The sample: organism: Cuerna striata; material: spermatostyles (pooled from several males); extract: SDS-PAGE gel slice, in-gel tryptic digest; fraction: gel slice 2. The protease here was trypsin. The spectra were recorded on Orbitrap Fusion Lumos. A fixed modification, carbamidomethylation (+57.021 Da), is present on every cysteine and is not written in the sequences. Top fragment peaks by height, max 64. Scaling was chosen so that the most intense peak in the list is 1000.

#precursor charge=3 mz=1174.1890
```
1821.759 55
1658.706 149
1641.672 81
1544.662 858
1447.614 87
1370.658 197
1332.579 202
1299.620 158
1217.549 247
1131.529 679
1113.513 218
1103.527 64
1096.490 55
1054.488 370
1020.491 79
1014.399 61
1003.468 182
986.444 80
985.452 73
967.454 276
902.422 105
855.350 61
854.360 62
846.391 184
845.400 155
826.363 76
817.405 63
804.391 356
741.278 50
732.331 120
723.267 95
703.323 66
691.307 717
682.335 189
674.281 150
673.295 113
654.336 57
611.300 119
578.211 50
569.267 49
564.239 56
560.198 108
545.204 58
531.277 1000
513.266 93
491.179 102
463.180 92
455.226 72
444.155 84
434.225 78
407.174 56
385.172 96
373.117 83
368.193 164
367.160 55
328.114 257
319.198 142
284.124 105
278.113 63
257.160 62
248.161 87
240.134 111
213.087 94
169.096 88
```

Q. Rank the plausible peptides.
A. KFFGMAYGTQPAAQSNYNPDDYSYLCPDATK
Est. probability: 0.99

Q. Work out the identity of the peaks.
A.
531.28,y5
1544.66,y13
691.31,y6
1131.53,b10
1054.49,y9
804.39,y7
967.45,y8
328.11,internal PDD
1217.55,y10
1113.51,b10-H2O
1332.58,y11
1370.66,b13
682.34,b6
1003.47,b9
368.19,internal QPAA
1299.62,b12
845.40,b7
674.28,y6-NH3
1658.71,y14
319.20,y3
611.30,b5
673.30,y6-H2O
240.13,internal PAA
902.42,b8
284.12,internal PDA
491.18,internal PDDY
385.17,internal PDAT
213.09,internal PD
513.27,y5-H2O
169.10,internal PA
248.16,y2
1447.61,y12
444.16,internal CPDA
373.12,internal CPD
1641.67,y14-NH3
986.44,b9-NH3
434.23,y4
985.45,b9-H2O
455.23,internal PAAQS
1103.53,a10
278.11,internal NY
817.41,a7
407.17,internal FGMA
1821.76,y15
578.21,internal PDDYS
741.28,internal PDDYSY
569.27,internal PAAQSN

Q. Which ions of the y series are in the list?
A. y2, y3, y4, y5, y6, y7, y8, y9, y10, y11, y12, y13, y14 and y15.

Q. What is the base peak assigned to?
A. m/z: 531.277 | Ion: y5 | Description: the last 5 residues (PDATK), charge 1+

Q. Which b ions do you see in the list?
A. b5, b6, b7, b8, b9, b10, b12 and b13.

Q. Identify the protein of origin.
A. Transferrin-like domain-containing protein (g.39929, A0A1B6FPE0, Cuerna arida), residues 43 to 73.